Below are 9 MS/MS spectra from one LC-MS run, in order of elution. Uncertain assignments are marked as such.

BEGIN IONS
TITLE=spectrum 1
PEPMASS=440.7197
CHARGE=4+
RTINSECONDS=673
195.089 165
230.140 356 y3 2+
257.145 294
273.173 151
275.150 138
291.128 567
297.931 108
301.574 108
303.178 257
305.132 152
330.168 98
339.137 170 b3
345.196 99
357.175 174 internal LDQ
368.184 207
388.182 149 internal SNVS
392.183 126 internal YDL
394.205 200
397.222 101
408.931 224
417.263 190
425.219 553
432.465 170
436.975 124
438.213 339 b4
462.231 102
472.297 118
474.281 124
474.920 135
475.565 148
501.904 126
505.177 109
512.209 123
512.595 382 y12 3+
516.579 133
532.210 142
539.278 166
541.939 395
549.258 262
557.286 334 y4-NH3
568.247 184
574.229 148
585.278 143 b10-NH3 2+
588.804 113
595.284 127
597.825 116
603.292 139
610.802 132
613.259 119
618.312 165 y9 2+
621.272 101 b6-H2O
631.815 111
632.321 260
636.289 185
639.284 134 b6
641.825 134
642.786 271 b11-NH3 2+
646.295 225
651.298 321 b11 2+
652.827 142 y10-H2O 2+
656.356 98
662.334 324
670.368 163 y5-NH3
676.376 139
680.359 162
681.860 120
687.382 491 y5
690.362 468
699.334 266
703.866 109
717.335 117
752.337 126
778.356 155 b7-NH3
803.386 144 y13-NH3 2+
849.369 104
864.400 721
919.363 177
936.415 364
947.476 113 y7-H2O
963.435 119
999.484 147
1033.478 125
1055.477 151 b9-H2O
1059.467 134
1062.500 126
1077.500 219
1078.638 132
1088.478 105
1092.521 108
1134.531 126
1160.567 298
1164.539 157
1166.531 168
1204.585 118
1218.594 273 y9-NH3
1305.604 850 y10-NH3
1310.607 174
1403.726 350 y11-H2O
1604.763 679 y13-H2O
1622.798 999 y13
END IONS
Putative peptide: HSNVSNRYDLDQRR
Assignment confidence: 99%
Elemental formula: C71H114N28O25; Bond coverage: 8 of 13; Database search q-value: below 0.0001

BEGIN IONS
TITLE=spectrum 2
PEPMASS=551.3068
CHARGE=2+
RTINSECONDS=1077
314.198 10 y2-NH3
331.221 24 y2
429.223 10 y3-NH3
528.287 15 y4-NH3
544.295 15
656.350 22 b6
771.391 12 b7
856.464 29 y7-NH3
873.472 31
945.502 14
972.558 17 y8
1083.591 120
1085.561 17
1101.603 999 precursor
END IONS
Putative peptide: EVSLQVDRR
Assignment confidence: 90%
Elemental formula: C45H80N16O16; Bond coverage: 3 of 8; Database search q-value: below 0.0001

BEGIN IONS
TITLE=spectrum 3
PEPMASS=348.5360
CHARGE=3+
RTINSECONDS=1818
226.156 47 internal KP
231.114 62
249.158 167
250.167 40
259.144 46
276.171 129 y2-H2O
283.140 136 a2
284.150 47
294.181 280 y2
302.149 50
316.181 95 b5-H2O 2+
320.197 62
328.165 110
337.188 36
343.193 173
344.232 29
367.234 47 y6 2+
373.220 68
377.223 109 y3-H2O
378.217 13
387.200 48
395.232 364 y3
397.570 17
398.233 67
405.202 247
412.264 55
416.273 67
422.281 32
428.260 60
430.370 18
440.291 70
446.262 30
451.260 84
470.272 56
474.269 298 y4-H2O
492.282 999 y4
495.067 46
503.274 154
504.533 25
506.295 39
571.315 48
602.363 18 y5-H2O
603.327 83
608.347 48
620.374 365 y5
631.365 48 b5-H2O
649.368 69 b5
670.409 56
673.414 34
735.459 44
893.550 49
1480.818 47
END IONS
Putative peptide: FYLKPTFK
Assignment confidence: 99%
Elemental formula: C54H78N10O11; Bond coverage: 5 of 7; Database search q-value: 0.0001

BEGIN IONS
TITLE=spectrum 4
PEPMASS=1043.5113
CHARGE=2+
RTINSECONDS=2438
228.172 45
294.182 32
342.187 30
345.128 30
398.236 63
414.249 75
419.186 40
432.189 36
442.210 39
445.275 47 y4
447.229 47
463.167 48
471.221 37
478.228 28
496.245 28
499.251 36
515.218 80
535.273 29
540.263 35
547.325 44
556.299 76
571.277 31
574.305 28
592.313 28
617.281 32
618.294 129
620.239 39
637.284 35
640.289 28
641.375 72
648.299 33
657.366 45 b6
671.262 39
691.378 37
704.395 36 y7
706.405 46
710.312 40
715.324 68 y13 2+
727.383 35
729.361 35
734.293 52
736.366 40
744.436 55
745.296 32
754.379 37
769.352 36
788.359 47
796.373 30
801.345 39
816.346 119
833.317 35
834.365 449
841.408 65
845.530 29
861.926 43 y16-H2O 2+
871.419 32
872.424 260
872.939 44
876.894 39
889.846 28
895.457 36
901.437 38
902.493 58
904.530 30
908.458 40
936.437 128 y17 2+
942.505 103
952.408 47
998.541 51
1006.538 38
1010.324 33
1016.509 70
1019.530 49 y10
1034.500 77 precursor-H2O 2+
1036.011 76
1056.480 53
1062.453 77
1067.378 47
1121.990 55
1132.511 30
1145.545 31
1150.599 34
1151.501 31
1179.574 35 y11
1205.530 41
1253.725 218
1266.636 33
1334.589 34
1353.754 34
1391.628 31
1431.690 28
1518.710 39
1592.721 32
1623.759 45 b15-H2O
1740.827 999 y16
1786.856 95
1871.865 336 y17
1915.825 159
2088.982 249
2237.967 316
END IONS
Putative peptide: TLMPLTYSC(+57.02)DTVGTTGLQK
Assignment confidence: 90%
Elemental formula: C89H148N22O31S2; Bond coverage: 7 of 18; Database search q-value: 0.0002

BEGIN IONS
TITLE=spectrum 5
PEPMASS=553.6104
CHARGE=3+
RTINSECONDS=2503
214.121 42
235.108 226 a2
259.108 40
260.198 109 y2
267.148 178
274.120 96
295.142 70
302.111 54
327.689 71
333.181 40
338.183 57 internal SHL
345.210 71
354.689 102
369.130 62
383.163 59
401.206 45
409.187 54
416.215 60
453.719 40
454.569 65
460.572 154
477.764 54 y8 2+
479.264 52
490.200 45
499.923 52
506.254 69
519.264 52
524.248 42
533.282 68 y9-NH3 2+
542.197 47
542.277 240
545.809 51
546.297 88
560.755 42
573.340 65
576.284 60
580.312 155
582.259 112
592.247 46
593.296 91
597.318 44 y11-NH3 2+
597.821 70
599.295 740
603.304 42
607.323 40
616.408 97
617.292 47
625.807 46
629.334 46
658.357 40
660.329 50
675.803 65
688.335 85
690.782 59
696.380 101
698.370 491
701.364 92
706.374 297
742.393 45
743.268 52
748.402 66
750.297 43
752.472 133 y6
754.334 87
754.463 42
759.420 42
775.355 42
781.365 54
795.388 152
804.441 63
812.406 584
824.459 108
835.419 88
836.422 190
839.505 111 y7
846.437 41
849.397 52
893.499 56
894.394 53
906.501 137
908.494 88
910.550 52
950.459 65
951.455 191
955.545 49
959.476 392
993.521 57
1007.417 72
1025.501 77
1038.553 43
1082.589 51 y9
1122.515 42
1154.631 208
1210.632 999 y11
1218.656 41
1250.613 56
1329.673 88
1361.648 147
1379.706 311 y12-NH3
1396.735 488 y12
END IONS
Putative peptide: DFWGAQDSHLEIIK
Assignment confidence: 99%
Elemental formula: C76H111N19O23; Bond coverage: 7 of 13; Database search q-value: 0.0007

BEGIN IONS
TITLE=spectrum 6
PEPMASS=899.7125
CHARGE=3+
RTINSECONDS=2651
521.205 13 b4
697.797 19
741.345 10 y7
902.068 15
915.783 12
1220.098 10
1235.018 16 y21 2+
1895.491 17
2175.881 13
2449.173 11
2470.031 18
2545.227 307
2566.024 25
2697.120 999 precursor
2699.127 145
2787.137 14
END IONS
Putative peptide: MPYEAMDRGDNIDDWFTGDGYTK
Assignment confidence: 60%
Competing matches: none of these (confidence 40%)

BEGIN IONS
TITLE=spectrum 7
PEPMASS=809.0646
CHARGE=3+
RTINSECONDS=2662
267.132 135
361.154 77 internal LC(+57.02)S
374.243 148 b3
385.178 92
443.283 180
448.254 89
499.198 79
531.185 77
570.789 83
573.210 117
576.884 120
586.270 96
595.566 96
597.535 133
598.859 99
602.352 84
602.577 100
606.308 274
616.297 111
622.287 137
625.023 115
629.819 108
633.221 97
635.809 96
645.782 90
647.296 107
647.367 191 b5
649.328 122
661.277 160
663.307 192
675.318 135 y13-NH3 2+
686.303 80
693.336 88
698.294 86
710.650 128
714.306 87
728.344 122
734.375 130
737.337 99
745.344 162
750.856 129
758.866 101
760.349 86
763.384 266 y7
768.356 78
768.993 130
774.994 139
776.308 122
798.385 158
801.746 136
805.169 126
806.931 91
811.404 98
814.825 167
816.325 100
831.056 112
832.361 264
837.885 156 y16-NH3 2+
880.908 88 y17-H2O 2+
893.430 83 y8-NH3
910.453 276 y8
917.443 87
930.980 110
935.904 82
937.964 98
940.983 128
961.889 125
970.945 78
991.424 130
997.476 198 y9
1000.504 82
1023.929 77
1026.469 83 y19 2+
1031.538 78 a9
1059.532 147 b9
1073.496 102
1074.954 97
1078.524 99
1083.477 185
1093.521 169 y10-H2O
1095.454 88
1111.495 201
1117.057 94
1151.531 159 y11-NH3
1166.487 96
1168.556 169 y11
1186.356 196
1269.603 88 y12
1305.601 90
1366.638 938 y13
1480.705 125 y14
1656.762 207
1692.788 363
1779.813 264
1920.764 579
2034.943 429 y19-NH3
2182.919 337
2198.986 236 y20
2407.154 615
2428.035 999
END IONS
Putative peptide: IIFLC(+57.02)SPNNPTGNSFSDESVVK
Assignment confidence: 90%
Elemental formula: C106H165N27O36S; Bond coverage: 10 of 21; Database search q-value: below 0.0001

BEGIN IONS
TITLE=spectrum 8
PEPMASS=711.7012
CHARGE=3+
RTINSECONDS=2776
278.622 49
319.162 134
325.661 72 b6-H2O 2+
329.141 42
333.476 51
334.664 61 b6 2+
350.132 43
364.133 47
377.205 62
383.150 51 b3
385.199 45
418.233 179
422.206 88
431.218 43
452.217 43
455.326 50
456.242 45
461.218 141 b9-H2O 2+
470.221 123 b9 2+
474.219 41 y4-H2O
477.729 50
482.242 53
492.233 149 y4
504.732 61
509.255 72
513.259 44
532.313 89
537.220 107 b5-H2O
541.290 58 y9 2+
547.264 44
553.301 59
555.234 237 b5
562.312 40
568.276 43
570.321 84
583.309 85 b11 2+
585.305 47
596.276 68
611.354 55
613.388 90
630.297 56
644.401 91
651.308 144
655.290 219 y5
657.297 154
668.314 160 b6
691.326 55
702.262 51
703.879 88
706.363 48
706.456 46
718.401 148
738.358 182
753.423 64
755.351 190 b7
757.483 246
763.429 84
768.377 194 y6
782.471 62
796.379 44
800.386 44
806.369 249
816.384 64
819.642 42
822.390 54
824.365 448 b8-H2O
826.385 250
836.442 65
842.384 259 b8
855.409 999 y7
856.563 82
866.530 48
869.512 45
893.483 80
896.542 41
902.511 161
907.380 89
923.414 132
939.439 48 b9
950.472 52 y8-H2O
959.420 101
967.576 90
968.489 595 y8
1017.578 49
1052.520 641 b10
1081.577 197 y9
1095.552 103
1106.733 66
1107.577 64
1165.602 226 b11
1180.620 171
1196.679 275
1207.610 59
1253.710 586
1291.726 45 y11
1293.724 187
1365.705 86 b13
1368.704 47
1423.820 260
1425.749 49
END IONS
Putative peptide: HNMATLSSPLIISIYSEEK
Assignment confidence: 99%
Elemental formula: C94H153N23O31S; Bond coverage: 12 of 18; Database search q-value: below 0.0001

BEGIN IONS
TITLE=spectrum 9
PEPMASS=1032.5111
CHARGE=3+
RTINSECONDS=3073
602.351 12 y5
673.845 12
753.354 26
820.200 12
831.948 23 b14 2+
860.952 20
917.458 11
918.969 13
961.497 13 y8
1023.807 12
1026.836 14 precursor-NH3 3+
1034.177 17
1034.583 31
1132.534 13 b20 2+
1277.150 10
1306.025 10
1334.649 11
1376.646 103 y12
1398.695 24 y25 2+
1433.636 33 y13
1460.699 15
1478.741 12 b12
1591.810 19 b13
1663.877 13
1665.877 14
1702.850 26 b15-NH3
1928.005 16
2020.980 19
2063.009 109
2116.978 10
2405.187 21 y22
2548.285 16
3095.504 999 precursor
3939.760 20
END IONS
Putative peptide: WLEDFNLNHPLVIAGPC(+57.02)SAETEDQVLK
Assignment confidence: 90%
Elemental formula: C138H211N35O44S; Bond coverage: 9 of 26; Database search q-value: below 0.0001

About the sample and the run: Biological source: Flavobacterium johnsoniae. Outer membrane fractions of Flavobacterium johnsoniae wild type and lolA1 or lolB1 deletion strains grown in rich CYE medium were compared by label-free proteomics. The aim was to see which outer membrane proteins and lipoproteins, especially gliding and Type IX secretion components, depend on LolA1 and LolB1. Protease: trypsin. Instrument for these spectra: timsTOF Pro.